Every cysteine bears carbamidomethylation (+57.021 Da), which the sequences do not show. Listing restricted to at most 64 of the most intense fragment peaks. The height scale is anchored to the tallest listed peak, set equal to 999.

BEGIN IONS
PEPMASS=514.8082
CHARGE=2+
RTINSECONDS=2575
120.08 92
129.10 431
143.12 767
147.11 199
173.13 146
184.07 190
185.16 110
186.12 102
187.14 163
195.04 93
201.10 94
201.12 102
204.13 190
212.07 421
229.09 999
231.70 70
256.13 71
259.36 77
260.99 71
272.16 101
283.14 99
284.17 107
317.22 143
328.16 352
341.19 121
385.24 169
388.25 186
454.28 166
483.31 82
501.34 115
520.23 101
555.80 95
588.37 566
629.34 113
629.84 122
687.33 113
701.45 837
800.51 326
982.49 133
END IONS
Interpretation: NNVISIALGK
Confidence: 99%
Could also be: -
Calculated monoisotopic mass: 1027.6026 Da | Precursor mass error: -0.7 ppm | Organism: Caenorhabditis elegans | Order not shown by the fragments: none
Ions assigned:
- y_1-H2O, 129.10
- y_1, 147.11
- int. IS-CO, 173.13
- y_2-H2O, 186.12
- a_2, 201.10
- int. IS, 201.12
- y_2, 204.13
- b_2-NH3, 212.07
- b_2, 229.09
- int. SIA, 272.16
- y_3, 317.22
- b_3, 328.16
- int. ISIA, 385.24
- y_4, 388.25
- y_5, 501.34
- y_6, 588.37
- y_7, 701.45
- y_8, 800.51

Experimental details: The material is from Caenorhabditis elegans. Experimental condition: material: embryos; treatment: heat stress (26 °C); extract: GFP-Trap immunoprecipitation. For digestion, trypsin was used. The measurements used Orbitrap Exploris 480 as the mass spectrometer and HCD for fragmentation.